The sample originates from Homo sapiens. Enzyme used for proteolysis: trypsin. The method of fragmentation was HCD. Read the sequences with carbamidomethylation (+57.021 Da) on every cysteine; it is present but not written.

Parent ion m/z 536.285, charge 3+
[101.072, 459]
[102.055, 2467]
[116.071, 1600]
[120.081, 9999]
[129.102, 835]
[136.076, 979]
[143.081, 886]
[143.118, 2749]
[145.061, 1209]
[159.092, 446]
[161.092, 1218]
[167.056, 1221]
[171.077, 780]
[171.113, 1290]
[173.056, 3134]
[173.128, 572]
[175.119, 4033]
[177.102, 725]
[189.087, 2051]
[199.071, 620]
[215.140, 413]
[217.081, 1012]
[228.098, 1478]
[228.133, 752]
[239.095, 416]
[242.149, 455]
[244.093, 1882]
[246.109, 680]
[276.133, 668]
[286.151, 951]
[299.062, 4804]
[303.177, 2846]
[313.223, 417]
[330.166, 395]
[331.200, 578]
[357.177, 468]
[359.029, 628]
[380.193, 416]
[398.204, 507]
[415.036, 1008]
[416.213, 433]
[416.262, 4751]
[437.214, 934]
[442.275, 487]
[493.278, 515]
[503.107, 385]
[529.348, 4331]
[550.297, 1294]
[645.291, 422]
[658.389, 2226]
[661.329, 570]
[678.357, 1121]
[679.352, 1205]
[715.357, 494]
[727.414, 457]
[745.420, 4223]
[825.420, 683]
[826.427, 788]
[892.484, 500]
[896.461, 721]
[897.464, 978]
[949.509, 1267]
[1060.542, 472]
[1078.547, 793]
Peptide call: STGIGIEGFSELIQR [firm, 99%]
PTMs: none | Theoretical neutral mass: 1605.8362 Da | Bonds covered: 12 of 14 | Taxon: Homo sapiens
Peaks accounted for: 175.119 y(1); 303.177 y(2); 416.262 y(3); 529.348 y(4); 658.389 y(5); 745.420 y(6); 892.484 y(7); 949.509 y(8); 1078.547 y(9); 189.087 b(2); 246.109 b(3); 416.213 b(5); 715.357 b(8); 286.151 y(2)-NH3; 727.414 y(6)-H2O; 1060.542 y(9)-H2O; 171.077 b(2)-H2O; 228.098 b(3)-H2O; 398.204 b(5)-H2O; 161.092 a(2); 143.118 int GI-CO; 171.113 int GI; 199.071 int SE-H2O; 217.081 int SE; 228.133 int GIG; 242.149 int IQ; 330.166 int SEL; 357.177 int GIEG; 101.072 Imm-Q; 102.055 Imm-E; 120.081 Imm-F